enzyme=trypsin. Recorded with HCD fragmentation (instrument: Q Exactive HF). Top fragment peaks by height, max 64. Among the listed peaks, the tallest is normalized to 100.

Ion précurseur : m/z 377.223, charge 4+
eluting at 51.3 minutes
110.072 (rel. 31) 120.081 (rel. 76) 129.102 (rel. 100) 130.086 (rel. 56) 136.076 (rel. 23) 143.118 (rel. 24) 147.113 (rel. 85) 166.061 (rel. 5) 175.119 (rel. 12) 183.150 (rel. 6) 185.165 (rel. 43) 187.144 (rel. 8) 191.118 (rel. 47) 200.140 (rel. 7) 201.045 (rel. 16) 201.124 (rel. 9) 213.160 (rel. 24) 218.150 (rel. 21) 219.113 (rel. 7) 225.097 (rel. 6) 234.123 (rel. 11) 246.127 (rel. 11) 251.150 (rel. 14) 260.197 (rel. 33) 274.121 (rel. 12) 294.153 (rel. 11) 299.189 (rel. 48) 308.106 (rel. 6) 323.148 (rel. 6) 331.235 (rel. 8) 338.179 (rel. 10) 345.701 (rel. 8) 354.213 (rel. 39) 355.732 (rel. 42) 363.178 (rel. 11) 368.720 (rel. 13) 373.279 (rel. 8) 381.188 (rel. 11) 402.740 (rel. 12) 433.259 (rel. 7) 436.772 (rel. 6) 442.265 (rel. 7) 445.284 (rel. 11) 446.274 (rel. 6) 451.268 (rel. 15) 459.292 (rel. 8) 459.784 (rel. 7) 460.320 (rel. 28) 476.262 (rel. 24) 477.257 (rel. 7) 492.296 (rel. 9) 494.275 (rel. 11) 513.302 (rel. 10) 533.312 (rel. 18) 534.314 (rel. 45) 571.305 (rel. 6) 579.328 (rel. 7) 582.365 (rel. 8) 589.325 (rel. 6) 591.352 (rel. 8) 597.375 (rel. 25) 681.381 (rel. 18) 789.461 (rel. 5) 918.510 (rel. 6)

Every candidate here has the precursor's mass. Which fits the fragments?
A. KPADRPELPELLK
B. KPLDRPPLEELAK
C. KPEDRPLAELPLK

The answer is B. How many b and y ions does each candidate match? 4 for A, 6 for B and 2 for C.

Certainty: confident
Interpreted peaks: 129.102 y1-H2O; 130.086 y1-NH3; 147.113 y1; 200.140 y2-H2O; 201.124 y2-NH3; 218.150 y2; 331.235 y3; 345.701 b6-NH3^2; 354.213 b6^2; 402.740 b7^2; 442.265 y4-H2O; 571.305 y5-H2O; 579.328 internal-PLDRP; 589.325 y5